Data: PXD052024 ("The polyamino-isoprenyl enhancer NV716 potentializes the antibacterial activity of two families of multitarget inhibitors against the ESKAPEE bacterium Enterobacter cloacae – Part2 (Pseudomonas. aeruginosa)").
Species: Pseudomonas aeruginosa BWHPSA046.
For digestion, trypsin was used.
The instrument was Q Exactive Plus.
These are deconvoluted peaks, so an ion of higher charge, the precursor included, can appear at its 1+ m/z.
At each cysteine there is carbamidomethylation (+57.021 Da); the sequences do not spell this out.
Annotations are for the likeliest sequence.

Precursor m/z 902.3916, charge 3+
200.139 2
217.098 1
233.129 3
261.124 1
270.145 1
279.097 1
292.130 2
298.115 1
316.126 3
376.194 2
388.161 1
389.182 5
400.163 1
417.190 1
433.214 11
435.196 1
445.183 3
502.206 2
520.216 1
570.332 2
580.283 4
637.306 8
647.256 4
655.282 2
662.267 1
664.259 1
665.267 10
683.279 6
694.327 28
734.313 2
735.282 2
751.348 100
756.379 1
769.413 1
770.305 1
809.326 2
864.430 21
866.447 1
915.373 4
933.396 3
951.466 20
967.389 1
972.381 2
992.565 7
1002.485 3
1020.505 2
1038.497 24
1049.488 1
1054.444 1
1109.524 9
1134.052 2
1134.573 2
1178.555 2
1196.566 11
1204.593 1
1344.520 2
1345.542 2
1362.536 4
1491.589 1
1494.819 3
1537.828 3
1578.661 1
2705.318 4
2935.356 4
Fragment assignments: 376.194 [y4]; 433.214 [y5 +G]; 580.283 [y6 +F]; 637.306 [y7 +G]; 694.327 [y8 +G]; 751.348 [y9 +G]; 864.430 [y10 +L]; 951.466 [y11 +S]; 1038.497 [y12 +S]; 1109.524 [y13 +A]; 1196.566 [y14 +S]; 316.126 [b5]; 520.216 [b7 +FG]; 683.279 [b8 +Y]; 770.305 [b9 +S]; 1362.536 [b17]; 1178.555 [y14-H2O]; 298.115 [b5-H2O]; 445.183 [b6-H2O]; 502.206 [b7-H2O]; 665.267 [b8-H2O]; 972.381 [b11-H2O]; 1344.520 [b17-H2O]; 1491.589 [b18-H2O]; 655.282 [a8]; 292.130 [internal-GSF]
Putative peptide: GGGGSFGYSYGGGSGGGFSASSLGGGFGGGSR
Reliability: 99%
Formula: C115H161N35O42; Calculated mass: 2704.1538 Da; Error: -0.3 ppm; Bond coverage: 16 of 31; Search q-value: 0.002; From protein: Keratin, type I cytoskeletal 9 (KRT9, P35527); Neutral mass: 2704.153 Da; Residues the ladder does not order: G1-S5, F6-G7, Y10-G17, G29-R32